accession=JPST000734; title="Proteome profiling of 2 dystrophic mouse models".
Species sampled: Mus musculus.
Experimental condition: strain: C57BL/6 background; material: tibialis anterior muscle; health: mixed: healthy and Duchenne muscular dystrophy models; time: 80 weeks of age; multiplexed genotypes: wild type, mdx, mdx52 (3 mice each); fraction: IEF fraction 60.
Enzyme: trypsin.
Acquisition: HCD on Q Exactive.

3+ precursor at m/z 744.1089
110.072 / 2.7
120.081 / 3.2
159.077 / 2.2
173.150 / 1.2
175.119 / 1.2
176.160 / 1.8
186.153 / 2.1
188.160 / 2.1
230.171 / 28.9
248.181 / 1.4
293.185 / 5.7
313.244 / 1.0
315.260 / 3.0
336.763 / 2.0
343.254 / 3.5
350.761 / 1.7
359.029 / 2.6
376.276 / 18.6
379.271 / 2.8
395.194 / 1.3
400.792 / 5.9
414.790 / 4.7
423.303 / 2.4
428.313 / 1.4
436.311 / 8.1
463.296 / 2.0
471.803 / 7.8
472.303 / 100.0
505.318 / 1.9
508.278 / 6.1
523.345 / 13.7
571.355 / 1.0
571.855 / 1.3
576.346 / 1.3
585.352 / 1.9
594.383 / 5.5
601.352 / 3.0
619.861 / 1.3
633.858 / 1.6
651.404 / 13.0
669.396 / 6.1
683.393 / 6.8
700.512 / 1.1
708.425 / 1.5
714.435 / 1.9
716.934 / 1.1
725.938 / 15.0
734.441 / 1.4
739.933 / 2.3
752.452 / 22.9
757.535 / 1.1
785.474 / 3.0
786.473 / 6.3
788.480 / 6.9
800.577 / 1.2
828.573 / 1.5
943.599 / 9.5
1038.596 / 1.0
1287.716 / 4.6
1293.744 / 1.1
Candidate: (tmt)-LK(tmt)GADPED(-h2o)VITGAFK(tmt)
Conf.: 0.75
Also possible: (tmt)-LK(tmt)GADPE(-h2o)DVITGAFK(tmt) (confidence 0.15)
The peaks do not settle the modification site.
Interpreted peaks (best match):
  376.276 y1
  523.345 y2
  594.383 y3
  651.404 y4
  752.452 y5
  1287.716 y10
  343.254 b1
  700.512 b2
  350.761 b2(2+)
  757.535 b3
  379.271 b3(2+)
  828.573 b4
  414.790 b4(2+)
  943.599 b5
  472.303 b5(2+)
  585.352 b7(2+)
  633.858 b8(2+)
  683.393 b9(2+)
  739.933 b10(2+)
  734.441 y5-18
  463.296 b5-18(2+)
  576.346 b7-18(2+)
  315.260 a1
  800.577 a4
  159.077 internal TG
  601.352 internal K(tmt)GAD
  120.081 F immonium
  230.171 whole tag